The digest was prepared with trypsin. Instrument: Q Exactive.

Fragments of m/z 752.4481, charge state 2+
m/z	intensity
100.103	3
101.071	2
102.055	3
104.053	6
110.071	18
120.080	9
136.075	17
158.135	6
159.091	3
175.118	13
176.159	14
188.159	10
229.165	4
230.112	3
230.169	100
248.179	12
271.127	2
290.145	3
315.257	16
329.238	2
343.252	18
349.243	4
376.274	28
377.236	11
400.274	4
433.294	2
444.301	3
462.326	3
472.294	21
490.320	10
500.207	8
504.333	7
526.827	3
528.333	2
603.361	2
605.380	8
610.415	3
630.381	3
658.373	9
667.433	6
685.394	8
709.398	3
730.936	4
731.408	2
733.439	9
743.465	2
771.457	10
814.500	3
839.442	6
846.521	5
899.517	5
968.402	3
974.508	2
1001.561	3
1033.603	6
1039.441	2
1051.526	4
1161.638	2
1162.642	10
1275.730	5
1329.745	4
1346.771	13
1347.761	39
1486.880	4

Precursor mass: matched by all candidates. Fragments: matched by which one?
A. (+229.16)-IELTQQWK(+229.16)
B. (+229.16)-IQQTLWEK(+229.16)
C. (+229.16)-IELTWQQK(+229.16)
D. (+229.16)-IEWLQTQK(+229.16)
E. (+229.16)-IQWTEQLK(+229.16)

(+229.16)-IEWLQTQK(+229.16), candidate D. How many b and y ions does each candidate match? 5 for A, 4 for B, 5 for C, 11 for D and 4 for E.

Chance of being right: 99%
Matched peaks:
mz,ion
101.071,immonium Q
102.055,immonium E
159.091,immonium W
230.169,intact tag
315.257,a1
343.252,b1
376.274,y1
444.301,a2
472.294,b2
504.333,y2
605.380,y3
630.381,a3
658.373,b3
733.439,y4
743.465,a4
771.457,b4
846.521,y5
899.517,b5
1161.638,y7